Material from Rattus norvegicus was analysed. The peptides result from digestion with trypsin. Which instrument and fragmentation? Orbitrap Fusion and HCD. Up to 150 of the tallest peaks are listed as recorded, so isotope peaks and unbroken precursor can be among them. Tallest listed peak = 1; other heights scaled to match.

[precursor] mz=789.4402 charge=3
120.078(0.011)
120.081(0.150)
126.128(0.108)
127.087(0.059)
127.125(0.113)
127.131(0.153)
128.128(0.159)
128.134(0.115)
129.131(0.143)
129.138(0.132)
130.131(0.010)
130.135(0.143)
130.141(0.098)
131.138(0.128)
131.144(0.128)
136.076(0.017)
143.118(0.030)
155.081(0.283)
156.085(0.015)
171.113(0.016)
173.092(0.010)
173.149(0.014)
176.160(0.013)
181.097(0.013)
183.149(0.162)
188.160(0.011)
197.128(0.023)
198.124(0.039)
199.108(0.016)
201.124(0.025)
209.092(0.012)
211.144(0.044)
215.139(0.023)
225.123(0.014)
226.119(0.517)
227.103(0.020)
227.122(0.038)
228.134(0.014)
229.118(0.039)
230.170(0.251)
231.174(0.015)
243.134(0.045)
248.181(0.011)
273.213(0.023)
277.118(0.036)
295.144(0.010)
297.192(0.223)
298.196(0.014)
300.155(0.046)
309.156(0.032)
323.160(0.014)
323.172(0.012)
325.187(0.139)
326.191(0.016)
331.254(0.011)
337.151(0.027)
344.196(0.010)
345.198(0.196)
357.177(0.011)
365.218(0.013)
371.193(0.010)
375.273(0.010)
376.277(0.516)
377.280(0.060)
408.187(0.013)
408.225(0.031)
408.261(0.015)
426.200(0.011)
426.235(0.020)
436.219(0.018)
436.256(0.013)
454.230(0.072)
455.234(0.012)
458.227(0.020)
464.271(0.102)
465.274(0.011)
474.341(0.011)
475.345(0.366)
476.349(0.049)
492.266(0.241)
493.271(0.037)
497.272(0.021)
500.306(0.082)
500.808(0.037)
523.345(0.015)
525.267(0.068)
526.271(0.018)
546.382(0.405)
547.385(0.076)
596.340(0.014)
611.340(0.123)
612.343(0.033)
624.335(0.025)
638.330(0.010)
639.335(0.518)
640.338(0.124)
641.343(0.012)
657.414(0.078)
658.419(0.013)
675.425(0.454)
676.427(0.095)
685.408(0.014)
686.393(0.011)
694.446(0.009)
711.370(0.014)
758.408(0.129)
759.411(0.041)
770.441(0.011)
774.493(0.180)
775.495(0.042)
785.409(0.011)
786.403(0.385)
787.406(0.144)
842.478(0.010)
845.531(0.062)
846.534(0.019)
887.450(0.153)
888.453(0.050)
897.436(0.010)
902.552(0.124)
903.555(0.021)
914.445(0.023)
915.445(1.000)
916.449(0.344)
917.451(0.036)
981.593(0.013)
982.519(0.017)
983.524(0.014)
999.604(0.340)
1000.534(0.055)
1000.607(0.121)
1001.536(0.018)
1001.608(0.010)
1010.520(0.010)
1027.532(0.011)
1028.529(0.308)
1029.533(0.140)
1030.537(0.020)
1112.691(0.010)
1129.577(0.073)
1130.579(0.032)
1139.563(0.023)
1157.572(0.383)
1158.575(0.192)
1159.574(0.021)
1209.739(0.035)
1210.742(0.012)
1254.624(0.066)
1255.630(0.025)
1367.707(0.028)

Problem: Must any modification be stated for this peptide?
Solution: Affirmative: a TMT 6/10/11-plex tag on the N-terminus and a TMT 6/10/11-plex tag on K17.

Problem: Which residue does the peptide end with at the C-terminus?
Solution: Lysine (K)

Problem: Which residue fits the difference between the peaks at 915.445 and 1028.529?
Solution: Observed difference: 113.084. Matching residue: leucine or isoleucine (L/I). Residue mass: 113.084.

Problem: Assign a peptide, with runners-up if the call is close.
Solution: (tmt)-DFFFELEPLPGAVEAVK(tmt)
Reliability: confident, 99%

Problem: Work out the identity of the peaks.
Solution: y_1 376.277; y_2 475.345; y_3 546.382; y_4 675.425; y_5 774.493; y_6 845.531; y_7 902.552; y_8 999.604; y_8^2 500.306; y_9 1112.691; y_10 1209.739; b_1 345.198; b_2 492.266; b_3 639.335; b_4 786.403; b_5 915.445; b_6 1028.529; b_7 1157.572; b_8 1254.624; b_9 1367.707; y_4-18 657.414; y_8-18 981.593; b_5-18 897.436; b_6-18 1010.520; b_7-18 1139.563; a_2 464.271; a_3 611.340; a_4 758.408; a_5 887.450; a_6 1000.534; a_7 1129.577; internal-PG-28 127.087; internal-AV-28 143.118; internal-PG 155.081; internal-AV 171.113; internal-PL-28 183.149; internal-EP-28 199.108; internal-VE-28 201.124; internal-EP-18 209.092; internal-PL 211.144; internal-EL-28 215.139; internal-EL-18 225.123; internal-PGA 226.119; internal-EP 227.103; internal-GAV 228.134; internal-VE 229.118; internal-EL 243.134; internal-FE 277.118; internal-FF 295.144; internal-AVE 300.155; internal-PGAV 325.187; internal-GAVE 357.177; internal-PLPG 365.218; internal-AVEA 371.193; internal-PLPGA 436.256; internal-PGAVE 454.230; internal-PGAVEA 525.267; Imm-F 120.081; tag ion 230.170; tag reporter 126.128; tag reporter 127.125; tag reporter 127.131; tag reporter 128.128; tag reporter 128.134; tag reporter 129.131; tag reporter 129.138; tag reporter 130.131; tag reporter 130.135; tag reporter 130.141; tag reporter 131.138; tag reporter 131.144; internal-PG M+1 156.085; internal-PGA M+1 227.122; tag ion M+1 231.174; internal-PGAV M+1 326.191; y_1 M+1 377.280; internal-PGAVE M+1 455.234; a_2 M+1 465.274; y_2 M+1 476.349; b_2 M+1 493.271; y_8^2 M+1 500.808; internal-PGAVEA M+1 526.271; y_3 M+1 547.385; a_3 M+1 612.343; b_3 M+1 640.338; b_3 M+2 641.343; y_4-18 M+1 658.419; y_4 M+1 676.427; a_4 M+1 759.411; y_5 M+1 775.495; b_4 M+1 787.406; y_6 M+1 846.534; a_5 M+1 888.453; y_7 M+1 903.555; b_5 M+1 916.449; b_5 M+2 917.451; y_8 M+1 1000.607; a_6 M+1 1001.536; y_8 M+2 1001.608; b_6 M+1 1029.533; b_6 M+2 1030.537; a_7 M+1 1130.579; b_7 M+1 1158.575; b_7 M+2 1159.574; y_10 M+1 1210.742; b_8 M+1 1255.630

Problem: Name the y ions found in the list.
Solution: y1, y2, y3, y4, y5, y6, y7, y8, y9 and y10.

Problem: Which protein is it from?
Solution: 5',3'-nucleotidase, mitochondrial (Nt5m, D4A5J2), residues 92 to 108 (shared; other genes: 1).